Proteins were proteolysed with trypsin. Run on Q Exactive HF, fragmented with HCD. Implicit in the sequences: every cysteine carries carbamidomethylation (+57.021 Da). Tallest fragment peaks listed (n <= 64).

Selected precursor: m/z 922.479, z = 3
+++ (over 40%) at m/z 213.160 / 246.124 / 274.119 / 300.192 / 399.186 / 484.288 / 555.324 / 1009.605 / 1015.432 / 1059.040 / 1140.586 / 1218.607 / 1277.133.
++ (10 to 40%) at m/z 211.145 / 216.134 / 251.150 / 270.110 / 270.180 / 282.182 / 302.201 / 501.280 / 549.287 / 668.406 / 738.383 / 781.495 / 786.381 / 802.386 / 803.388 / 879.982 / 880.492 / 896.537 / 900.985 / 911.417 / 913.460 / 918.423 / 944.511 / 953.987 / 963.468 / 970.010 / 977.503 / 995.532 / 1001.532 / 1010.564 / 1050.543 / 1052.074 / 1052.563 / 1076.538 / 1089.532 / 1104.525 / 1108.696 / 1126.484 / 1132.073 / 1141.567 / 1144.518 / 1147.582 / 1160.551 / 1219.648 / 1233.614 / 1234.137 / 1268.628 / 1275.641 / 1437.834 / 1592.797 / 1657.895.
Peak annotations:
m/z 484.288: y4
m/z 555.324: y5
m/z 668.406: y6
m/z 781.495: y7
m/z 1009.605: y9
m/z 1437.834: y13
m/z 879.982: y16++
m/z 944.511: y17++
m/z 1001.532: y18++
m/z 1059.040: y19++
m/z 1140.586: y20++
m/z 1233.614: y21++
m/z 1277.133: y22++
m/z 213.160: b2
m/z 300.192: b3
m/z 1141.567: b20++
m/z 216.134: y2-H2O
m/z 1050.543: y19-NH3++
m/z 1132.073: y20-NH3++
m/z 1268.628: y22-NH3++
m/z 282.182: b3-H2O
m/z 246.124: int(SW-CO)
m/z 251.150: int(HI)
m/z 274.119: int(SW)
Candidate peptides: {"LVSWYDNETGYSNKVLDLIAHISK": 0.99}
Chemical formula: C126H193N31O39 | Theoretical neutral mass: 2764.4072 Da | Intensity explained: 48% | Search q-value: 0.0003 | Measured neutral mass: 2764.415 Da | Residues the ladder does not order: L1-V2, T9-Y11, S12-V15, L16-D17, H21-K24